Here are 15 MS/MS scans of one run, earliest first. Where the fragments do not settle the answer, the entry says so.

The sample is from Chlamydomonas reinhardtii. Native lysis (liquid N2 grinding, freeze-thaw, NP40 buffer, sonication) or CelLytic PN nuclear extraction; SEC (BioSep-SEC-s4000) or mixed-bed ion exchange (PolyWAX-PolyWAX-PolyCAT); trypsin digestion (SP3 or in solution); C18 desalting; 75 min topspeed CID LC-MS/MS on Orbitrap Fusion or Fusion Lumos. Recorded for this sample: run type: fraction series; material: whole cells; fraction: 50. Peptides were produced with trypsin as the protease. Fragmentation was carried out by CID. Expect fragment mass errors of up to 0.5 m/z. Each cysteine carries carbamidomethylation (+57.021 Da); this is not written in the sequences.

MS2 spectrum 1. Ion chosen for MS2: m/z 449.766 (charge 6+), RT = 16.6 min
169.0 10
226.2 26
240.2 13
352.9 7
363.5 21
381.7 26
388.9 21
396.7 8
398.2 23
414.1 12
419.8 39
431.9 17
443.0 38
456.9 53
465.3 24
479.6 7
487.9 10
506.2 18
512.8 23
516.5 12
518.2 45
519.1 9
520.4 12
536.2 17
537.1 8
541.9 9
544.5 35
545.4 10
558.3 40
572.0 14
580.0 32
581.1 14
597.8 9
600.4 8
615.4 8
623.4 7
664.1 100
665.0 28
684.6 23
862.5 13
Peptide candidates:
* PAAPKPAAAKPAAPQPAAPKPAAPKPGPK | 0.99
Monoisotopic mass: 2692.5541 Da; Taxon: Chlamydomonas reinhardtii; Precursor neutral mass: 2692.552 Da
Fragment assignments:
- 398.2: y4
- 623.4: y6
- 862.5: y9
- 431.9: y9^2+
- 544.5: y11^2+
- 580.0: y12^2+
- 664.1: y14^2+
- 443.0: y14^3+
- 518.2: y16^3+
- 541.9: y17^3+
- 597.8: y19^3+
- 169.0: b2
- 240.2: b3
- 465.3: b5
- 352.9: b8^2+
- 572.0: b13^2+
- 414.1: b14^3+
- 684.6: b15^2+
- 456.9: b15^3+
- 512.8: b17^3+
- 226.2: y2-H2O
- 615.4: b7-H2O or y13^2+

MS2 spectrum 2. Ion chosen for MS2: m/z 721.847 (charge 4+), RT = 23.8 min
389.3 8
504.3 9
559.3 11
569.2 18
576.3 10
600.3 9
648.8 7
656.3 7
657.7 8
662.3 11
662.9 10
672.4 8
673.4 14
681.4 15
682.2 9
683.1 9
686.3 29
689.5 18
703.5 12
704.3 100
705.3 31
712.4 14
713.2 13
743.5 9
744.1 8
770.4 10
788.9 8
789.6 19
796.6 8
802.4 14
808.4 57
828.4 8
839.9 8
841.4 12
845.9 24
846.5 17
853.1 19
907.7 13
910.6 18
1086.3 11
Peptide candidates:
* YGQLGHGDHVDHTRPCLVAGLQHCR picked at isotope +1 | 0.99
Monoisotopic mass: 2882.3565 Da; Taxon: Chlamydomonas reinhardtii; Precursor neutral mass: 2883.359 Da (M+1 peak)
Fragment assignments:
- 600.3: y4
- 770.4: y6
- 841.4: y7
- 853.1: y14^2+
- 569.2: y14^3+
- 910.6: y15^2+
- 686.3: y17^3+
- 743.5: y19^3+
- 788.9: y20^3+
- 808.4: y21^3+
- 845.9: y22^3+
- 656.3: b6
- 828.4: b8
- 648.8: b17^3+
- 1086.3: y18^2+ or b20^2+

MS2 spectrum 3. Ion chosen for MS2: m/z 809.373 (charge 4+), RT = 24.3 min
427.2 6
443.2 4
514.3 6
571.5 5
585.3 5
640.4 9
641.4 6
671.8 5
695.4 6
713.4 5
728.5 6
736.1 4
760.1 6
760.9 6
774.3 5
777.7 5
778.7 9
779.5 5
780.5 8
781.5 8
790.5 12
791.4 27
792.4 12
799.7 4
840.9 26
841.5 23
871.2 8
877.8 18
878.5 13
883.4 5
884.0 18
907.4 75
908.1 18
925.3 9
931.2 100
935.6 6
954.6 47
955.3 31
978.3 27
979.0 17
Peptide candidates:
* GGGEAAAAQGQEHAQEGEVQADAGAQHATAGTTR picked at isotope +2 | 0.90
Monoisotopic mass: 3231.4525 Da; Taxon: Chlamydomonas reinhardtii; Precursor neutral mass: 3233.463 Da (M+2 peak)
Fragment assignments:
- 571.5: y12^2+
- 728.5: y15^2+
- 871.2: y18^2+
- 935.6: y19^2+
- 840.9: y25^3+
- 907.4: y27^3+
- 931.2: y28^3+
- 954.6: y29^3+
- 978.3: y30^3+
- 443.2: b6
- 514.3: b7
- 585.3: b8
- 713.4: b9

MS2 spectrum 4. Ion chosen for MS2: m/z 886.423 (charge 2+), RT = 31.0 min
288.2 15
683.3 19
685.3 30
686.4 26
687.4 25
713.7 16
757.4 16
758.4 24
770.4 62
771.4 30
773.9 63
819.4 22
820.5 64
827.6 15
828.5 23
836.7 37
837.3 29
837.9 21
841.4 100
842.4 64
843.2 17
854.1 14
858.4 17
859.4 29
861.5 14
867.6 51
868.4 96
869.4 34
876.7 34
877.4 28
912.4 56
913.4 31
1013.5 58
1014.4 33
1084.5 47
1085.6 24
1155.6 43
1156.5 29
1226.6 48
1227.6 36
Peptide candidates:
* DTSAAVAAATAASANDAHR picked at isotope +1 | 0.99
Monoisotopic mass: 1769.8293 Da; Taxon: Chlamydomonas reinhardtii; Precursor neutral mass: 1770.831 Da (M+1 peak)
Fragment assignments:
- 683.3: y6
- 770.4: y7
- 841.4: y8
- 912.4: y9
- 1013.5: y10
- 1084.5: y11
- 1155.6: y12
- 1226.6: y13
- 828.5: y18^2+
- 687.4: b8
- 758.4: b9
- 859.4: b10
- 819.4: y18-H2O^2+
- 876.7: parent-H2O^2+
- 771.4: y7 13C
- 842.4: y8 13C
- 913.4: y9 13C
- 1014.4: y10 13C
- 1085.6: y11 13C
- 1156.5: y12 13C
- 1227.6: y13 13C

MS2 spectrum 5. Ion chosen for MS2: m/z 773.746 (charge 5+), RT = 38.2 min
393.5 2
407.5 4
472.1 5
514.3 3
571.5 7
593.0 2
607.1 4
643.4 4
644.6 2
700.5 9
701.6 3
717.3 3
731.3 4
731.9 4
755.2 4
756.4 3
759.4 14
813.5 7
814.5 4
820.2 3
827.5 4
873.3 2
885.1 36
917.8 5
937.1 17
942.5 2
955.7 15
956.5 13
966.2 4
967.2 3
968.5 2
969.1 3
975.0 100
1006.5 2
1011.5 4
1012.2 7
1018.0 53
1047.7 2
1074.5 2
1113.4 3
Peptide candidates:
* GRGGGEEGLEGGGVGDDRQFYMVVETHGSDADHDTQK picked at isotope +2 | 0.90
Monoisotopic mass: 3861.6885 Da; Taxon: Chlamydomonas reinhardtii; Precursor neutral mass: 3863.694 Da (M+2 peak)
Fragment assignments:
- 955.7: y26^3+
- 514.3: b6
- 643.4: b7
- 700.5: b8
- 813.5: b9
- 942.5: b10
- 607.1: b14^2+
- 966.2: b20^2+
- 1047.7: b21^2+
- 701.6: b8 13C

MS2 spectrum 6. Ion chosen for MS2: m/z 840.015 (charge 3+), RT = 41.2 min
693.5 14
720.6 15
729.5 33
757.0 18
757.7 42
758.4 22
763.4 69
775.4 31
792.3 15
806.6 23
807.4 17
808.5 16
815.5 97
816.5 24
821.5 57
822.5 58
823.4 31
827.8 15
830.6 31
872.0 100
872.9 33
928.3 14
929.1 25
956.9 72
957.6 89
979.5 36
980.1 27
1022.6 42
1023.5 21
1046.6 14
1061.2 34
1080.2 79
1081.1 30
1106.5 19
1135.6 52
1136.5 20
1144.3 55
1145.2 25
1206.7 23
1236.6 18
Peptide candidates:
* VMQDMGLLDEDDEDDAGGHGGAGGR picked at isotope +1 | 0.90
Monoisotopic mass: 2516.0180 Da; Taxon: Chlamydomonas reinhardtii; Precursor neutral mass: 2517.023 Da (M+1 peak)
Fragment assignments:
- 693.5: y15^2+
- 757.7: y16^2+
- 815.5: y17^2+
- 872.0: y18^2+
- 928.3: y19^2+
- 956.9: y20^2+
- 1080.2: y22^2+
- 720.6: y22^3+
- 1144.3: y23^2+
- 775.4: b7
- 1022.6: y21^2+ or b19^2+

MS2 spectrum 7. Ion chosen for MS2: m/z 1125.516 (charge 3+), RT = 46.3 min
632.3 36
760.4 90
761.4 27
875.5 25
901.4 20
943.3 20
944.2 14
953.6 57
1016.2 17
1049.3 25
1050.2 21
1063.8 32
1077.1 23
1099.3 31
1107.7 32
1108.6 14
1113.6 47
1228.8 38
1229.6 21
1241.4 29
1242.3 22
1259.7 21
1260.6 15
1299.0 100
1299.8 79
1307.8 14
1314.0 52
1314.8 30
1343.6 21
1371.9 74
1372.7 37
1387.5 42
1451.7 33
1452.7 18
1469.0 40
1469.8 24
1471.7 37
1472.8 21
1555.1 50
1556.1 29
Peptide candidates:
* QHGDYFGICVAGYPEAHPDGIVDDPEQMKK picked at isotope +1 | 0.90
Monoisotopic mass: 3372.5180 Da; Taxon: Chlamydomonas reinhardtii; Precursor neutral mass: 3373.526 Da (M+1 peak)
Fragment assignments:
- 760.4: y6
- 875.5: y7
- 1259.7: y11
- 1471.7: y13
- 953.6: y17^2+
- 1063.8: y19^2+
- 1099.3: y20^2+
- 1228.8: y22^2+
- 1314.0: y24^2+
- 1387.5: y25^2+
- 1469.0: y26^2+
- 1555.1: y28^2+
- 1307.8: b24^2+
- 901.4: b8-NH3
- 1451.7: b13-NH3
- 1049.3: b19-H2O^2+
- 761.4: y6 13C
- 1260.6: y11 13C
- 1452.7: b13-NH3 13C
- 1472.8: y13 13C

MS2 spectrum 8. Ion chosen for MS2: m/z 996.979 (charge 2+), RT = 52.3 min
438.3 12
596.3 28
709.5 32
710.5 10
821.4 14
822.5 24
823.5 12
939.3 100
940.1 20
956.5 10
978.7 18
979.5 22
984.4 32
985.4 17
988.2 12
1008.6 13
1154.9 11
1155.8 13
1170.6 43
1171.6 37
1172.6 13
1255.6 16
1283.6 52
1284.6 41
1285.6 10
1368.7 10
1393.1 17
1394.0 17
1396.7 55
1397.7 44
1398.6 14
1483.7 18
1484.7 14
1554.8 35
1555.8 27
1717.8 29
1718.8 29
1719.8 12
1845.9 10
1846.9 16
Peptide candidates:
* DREEQYYWILSAYQK picked at isotope +1 | 0.99
Monoisotopic mass: 1990.9425 Da; Taxon: Chlamydomonas reinhardtii; Precursor neutral mass: 1991.943 Da (M+1 peak)
Fragment assignments:
- 438.3: y3
- 596.3: y5
- 709.5: y6
- 822.5: y7
- 1008.6: y8
- 1171.6: y9
- 939.3: y14^2+
- 821.4: b6
- 984.4: b7
- 1170.6: b8
- 1283.6: b9
- 1396.7: b10
- 1483.7: b11
- 1554.8: b12
- 1717.8: b13
- 1845.9: b14
- 1255.6: a9
- 1368.7: a10
- 710.5: y6 13C
- 823.5: y7 13C
- 985.4: b7 13C
- 1172.6: y9 13C
- 1284.6: b9 13C
- 1397.7: b10 13C
- 1484.7: b11 13C
- 1555.8: b12 13C
- 1718.8: b13 13C

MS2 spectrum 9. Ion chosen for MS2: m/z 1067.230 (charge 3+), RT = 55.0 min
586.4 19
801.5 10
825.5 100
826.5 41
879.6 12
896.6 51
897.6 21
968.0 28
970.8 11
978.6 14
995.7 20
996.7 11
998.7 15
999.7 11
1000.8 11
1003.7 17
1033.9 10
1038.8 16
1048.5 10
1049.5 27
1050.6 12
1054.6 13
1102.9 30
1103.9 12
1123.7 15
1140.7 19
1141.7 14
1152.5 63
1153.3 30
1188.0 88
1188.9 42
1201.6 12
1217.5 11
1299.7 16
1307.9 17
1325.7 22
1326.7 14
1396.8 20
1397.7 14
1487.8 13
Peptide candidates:
* M[Oxidation]WLPQLAAAAAGQAPAAAAVGAAGAVAPAAPGEGVK picked at isotope +1 | 0.50
* M[Oxidation]WLPQLAAAAAGQ[Deamidated]APAAAAVGAAGAVAPAAPGEGVK | 0.25
* M[Oxidation]WLPQ[Deamidated]LAAAAAGQAPAAAAVGAAGAVAPAAPGEGVK | 0.15
Either deamidation, or the instrument picked a heavier isotope.
Taxon: Chlamydomonas reinhardtii; Precursor neutral mass: 3198.668 Da (M+1 peak)
Fragment assignments, taking the likeliest candidate:
- 586.4: y6
- 825.5: y9
- 896.6: y10
- 995.7: y11
- 1123.7: y13
- 998.7: b9
- 1140.7: b11
- 1325.7: b13
- 1396.8: b14
- 1038.8: b23^2+
- 1102.9: b25^2+
- 1152.5: b26^2+
- 1188.0: b27^2+
- 879.6: y10-NH3
- 978.6: y11-NH3
- 826.5: y9 13C
- 897.6: y10 13C
- 996.7: y11 13C
- 999.7: b9 13C
- 1141.7: b11 13C
- 1326.7: b13 13C
- 1397.7: b14 13C

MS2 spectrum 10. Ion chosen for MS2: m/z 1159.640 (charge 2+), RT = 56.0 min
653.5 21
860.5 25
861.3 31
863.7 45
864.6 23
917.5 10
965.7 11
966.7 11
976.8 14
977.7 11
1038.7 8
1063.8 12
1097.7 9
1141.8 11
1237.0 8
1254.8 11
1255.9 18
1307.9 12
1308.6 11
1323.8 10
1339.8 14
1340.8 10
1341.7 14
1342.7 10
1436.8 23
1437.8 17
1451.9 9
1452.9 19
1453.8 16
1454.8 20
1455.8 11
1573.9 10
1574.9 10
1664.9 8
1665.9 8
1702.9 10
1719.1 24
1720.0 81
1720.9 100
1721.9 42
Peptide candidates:
* AAAIAAIEADDELSLPLPPVAAAK picked at isotope +1 | 0.60
* something else | 0.40
Precursor neutral mass: 2317.265 Da (M+1 peak)
Fragment assignments:
- 653.5: y7
- 863.7: y9
- 976.8: y10
- 1063.8: y11
- 1141.8: b12
- 1254.8: b13
- 1341.7: b14
- 1454.8: b15
- 1664.9: b17
- 1323.8: b14-H2O
- 1436.8: b15-H2O
- 864.6: y9 13C
- 977.7: y10 13C
- 1342.7: b14 13C
- 1437.8: b15-H2O 13C
- 1455.8: b15 13C
- 1665.9: b17 13C

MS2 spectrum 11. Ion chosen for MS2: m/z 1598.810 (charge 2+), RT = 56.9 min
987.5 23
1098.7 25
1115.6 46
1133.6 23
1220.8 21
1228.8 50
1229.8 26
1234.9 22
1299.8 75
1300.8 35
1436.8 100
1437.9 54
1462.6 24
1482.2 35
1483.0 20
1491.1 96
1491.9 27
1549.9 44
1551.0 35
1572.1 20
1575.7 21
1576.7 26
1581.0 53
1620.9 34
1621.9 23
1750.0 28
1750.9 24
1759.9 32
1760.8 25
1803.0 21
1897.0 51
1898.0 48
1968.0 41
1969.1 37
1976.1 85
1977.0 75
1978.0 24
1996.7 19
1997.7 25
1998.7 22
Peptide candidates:
* SKGWGIVEFESPEEALHAIQTLNGAELGGR picked at isotope +1 | 0.90
Monoisotopic mass: 3194.5996 Da; Taxon: Chlamydomonas reinhardtii; Precursor neutral mass: 3195.605 Da (M+1 peak)
Fragment assignments:
- 1115.6: y11
- 1228.8: y12
- 1299.8: y13
- 1436.8: y14
- 1549.9: y15
- 1620.9: y16
- 1750.0: y17
- 1976.1: y19
- 1234.9: y23^2+
- 1462.6: y27^2+
- 1491.1: y28^2+
- 1133.6: b10
- 1220.8: b11
- 1575.7: b14
- 1759.9: b16
- 1897.0: b17
- 1968.0: b18
- 1098.7: y11-NH3
- 987.5: y10 or b9-NH3
- 1229.8: y12 13C
- 1300.8: y13 13C
- 1437.9: y14 13C
- 1551.0: y15 13C
- 1621.9: y16 13C
- 1750.9: y17 13C
- 1760.8: b16 13C
- 1898.0: b17 13C
- 1969.1: b18 13C
- 1977.0: y19 13C

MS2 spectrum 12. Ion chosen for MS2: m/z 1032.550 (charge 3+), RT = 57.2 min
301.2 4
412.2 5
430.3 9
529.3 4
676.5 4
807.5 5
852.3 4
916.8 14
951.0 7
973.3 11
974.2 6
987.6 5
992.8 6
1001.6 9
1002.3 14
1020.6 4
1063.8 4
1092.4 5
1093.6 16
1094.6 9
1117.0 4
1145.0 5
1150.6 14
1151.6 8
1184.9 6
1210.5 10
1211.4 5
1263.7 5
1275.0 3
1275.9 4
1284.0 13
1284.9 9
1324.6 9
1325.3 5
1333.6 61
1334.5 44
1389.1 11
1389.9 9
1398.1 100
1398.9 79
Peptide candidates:
* VHPSPLTIAAPATYAIVEIGGTQMFVEPGK picked at isotope +1 | 0.90
Monoisotopic mass: 3093.6209 Da; Taxon: Chlamydomonas reinhardtii; Precursor neutral mass: 3094.628 Da (M+1 peak)
Fragment assignments:
- 301.2: y3
- 430.3: y4
- 529.3: y5
- 676.5: y6
- 807.5: y7
- 1093.6: y10
- 1150.6: y11
- 1263.7: y12
- 987.6: b10
- 852.3: b17^2+
- 916.8: b18^2+
- 973.3: b19^2+
- 1001.6: b20^2+
- 1210.5: b24^2+
- 1284.0: b25^2+
- 1333.6: b26^2+
- 1398.1: b27^2+
- 412.2: y4-H2O
- 1324.6: b26-H2O^2+
- 1389.1: b27-H2O^2+
- 1094.6: y10 13C
- 1151.6: y11 13C

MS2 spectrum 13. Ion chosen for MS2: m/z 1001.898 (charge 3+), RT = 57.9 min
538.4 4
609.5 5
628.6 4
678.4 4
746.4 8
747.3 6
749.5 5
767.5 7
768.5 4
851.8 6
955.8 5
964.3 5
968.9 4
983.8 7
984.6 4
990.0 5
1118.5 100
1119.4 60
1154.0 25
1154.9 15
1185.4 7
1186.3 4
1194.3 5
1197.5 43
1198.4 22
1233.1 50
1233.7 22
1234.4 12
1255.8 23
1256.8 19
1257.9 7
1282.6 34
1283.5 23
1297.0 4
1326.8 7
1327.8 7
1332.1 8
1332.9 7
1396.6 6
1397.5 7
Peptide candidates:
* LPEVVASAPEVAEQAALAPSGLALLGFKPR picked at isotope +2 | 0.80
* LPEVVASAPEVAEQ[Deamidated]AALAPSGLALLGFKPR picked at isotope +1 | 0.05
Either deamidation, or the instrument picked a heavier isotope.
Taxon: Chlamydomonas reinhardtii; Precursor neutral mass: 3002.672 Da (M+2 peak)
Fragment assignments, taking the likeliest candidate:
- 1255.8: y12
- 628.6: y12^2+
- 1326.8: y13
- 955.8: y19^2+
- 1118.5: y22^2+
- 1154.0: y23^2+
- 1197.5: y24^2+
- 1233.1: y25^2+
- 1282.6: y26^2+
- 1332.1: y27^2+
- 1396.6: y28^2+
- 538.4: b5
- 609.5: b6
- 767.5: b8
- 746.4: b15^2+
- 678.4: b7-H2O
- 749.5: b8-H2O
- 768.5: b8 13C
- 1256.8: y12 13C
- 1327.8: y13 13C

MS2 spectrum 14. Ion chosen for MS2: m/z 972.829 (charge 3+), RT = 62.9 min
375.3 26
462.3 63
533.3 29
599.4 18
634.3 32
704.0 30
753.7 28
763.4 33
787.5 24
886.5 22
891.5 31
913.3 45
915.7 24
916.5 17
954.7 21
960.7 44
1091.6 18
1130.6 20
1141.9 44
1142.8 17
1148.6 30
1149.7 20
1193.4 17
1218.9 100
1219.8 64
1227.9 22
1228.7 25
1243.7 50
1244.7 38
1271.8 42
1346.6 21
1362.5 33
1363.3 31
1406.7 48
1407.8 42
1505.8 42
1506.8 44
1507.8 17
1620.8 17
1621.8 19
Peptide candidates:
* VPTAALAYVEDLYVDFGLSQETASSIR picked at isotope +1 | 0.99
Monoisotopic mass: 2914.4600 Da; Taxon: Chlamydomonas reinhardtii; Precursor neutral mass: 2915.465 Da (M+1 peak)
Fragment assignments:
- 375.3: y3
- 462.3: y4
- 533.3: y5
- 634.3: y6
- 763.4: y7
- 891.5: y8
- 1091.6: y10
- 1148.6: y11
- 787.5: b8
- 886.5: b9
- 1130.6: b11
- 1243.7: b12
- 1406.7: b13
- 704.0: b13^2+
- 1505.8: b14
- 753.7: b14^2+
- 1620.8: b15
- 913.3: b17^2+
- 1141.9: b21^2+
- 1227.9: b23^2+
- 960.7: b18-H2O^2+
- 1218.9: b23-H2O^2+
- 1149.7: y11 13C
- 1244.7: b12 13C
- 1407.8: b13 13C
- 1506.8: b14 13C
- 1621.8: b15 13C

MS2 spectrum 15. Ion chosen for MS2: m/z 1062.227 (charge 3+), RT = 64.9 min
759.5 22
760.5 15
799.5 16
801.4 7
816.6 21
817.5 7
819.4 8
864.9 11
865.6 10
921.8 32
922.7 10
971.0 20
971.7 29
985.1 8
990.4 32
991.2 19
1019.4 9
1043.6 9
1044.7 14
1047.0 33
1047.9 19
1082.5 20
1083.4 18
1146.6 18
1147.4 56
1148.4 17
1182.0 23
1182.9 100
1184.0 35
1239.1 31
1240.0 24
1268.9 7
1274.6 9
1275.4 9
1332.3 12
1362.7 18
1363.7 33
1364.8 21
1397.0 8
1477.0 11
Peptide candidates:
* TECEDALAEAIPILEAAISALDTIKPADIK picked at isotope +3 | 0.60
* something else | 0.40
Precursor neutral mass: 3183.659 Da (M+3 peak)
Fragment assignments:
- 1047.0: y20^2+
- 1146.6: y22^2+
- 1182.0: y23^2+
- 1239.1: y24^2+
- 1274.6: y25^2+
- 819.4: b7
- 1019.4: b9
- 801.4: b7-H2O
- 990.4: y19^2+ or b19-H2O^2+
- 1082.5: y21^2+ or b21-H2O^2+